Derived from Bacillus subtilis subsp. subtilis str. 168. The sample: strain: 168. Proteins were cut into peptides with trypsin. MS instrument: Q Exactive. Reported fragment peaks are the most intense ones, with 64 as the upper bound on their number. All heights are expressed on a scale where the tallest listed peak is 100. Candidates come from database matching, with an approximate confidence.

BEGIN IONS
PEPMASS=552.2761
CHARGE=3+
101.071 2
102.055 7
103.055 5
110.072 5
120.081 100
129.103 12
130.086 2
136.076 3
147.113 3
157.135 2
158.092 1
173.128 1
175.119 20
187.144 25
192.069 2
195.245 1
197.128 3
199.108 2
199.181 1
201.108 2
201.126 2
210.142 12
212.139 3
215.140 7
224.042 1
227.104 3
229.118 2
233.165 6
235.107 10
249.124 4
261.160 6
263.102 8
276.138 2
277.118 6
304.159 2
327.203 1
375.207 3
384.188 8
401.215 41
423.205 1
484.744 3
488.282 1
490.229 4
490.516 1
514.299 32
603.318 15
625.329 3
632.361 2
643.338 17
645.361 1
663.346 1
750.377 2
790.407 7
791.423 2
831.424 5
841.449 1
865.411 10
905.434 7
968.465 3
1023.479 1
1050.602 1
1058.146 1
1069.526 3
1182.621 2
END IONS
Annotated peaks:
y1 +R: 175.12
y2 +E: 304.16
y3 +P: 401.22
y3++: 201.11
y4 +L: 514.30
y5 +E: 643.34
y6 +F: 790.41
y7 +D: 905.43
b2 +M[Oxidation]K: 276.14
b3 +V: 375.21
b4 +D: 490.23
b5 +L: 603.32
b6 +F: 750.38
b7 +D: 865.41
y1-NH3: 158.09
y3-NH3: 384.19
y5-H2O: 625.33
b2-CH4SO: 212.14
int. PE-CO: 199.11
int. PE: 227.10
int. DL: 229.12
int. LF-CO: 233.17
int. FD-CO: 235.11
int. FE-CO: 249.12
int. LF: 261.16
int. FD: 263.10
int. FE: 277.12
immonium E: 102.06
immonium F: 120.08
Candidate sequences:
1. M[Oxidation]KVDLFDFELPER, 0.99
Molecular formula: C75H115N17O23S | Precursor mass error: -0.5 ppm | Matched intensity: 73% | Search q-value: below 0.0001 | Protein: S-adenosylmethionine:tRNA ribosyltransferase-isomerase (queA, O32054) | Location: 1-13 | Species: Bacillus subtilis | Precursor neutral mass: 1653.806 Da